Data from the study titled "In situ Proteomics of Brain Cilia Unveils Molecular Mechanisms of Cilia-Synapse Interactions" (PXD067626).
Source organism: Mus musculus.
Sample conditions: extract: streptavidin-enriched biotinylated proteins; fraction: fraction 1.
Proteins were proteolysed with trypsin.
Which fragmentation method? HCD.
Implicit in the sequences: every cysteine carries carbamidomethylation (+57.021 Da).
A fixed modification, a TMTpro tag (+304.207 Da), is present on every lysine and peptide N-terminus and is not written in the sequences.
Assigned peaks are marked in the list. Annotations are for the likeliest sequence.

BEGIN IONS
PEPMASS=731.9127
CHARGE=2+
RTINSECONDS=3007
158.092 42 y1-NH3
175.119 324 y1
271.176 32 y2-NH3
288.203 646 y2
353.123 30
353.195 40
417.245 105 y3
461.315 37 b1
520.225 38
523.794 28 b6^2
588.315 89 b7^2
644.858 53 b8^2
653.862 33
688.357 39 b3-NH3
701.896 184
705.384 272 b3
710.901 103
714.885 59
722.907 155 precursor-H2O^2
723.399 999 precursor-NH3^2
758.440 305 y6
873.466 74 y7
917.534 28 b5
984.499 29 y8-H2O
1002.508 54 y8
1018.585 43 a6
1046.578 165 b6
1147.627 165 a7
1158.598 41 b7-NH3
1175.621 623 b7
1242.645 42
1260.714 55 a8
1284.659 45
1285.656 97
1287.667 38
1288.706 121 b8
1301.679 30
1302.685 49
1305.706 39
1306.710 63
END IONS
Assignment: REDLVEEIR
How sure: 99%
PTMs: only the fixed ones; Precursor mass error: -0.2 ppm; Intensity explained: 84%; Bond coverage: 7 of 8; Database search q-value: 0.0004; Precursor neutral mass: 1461.811 Da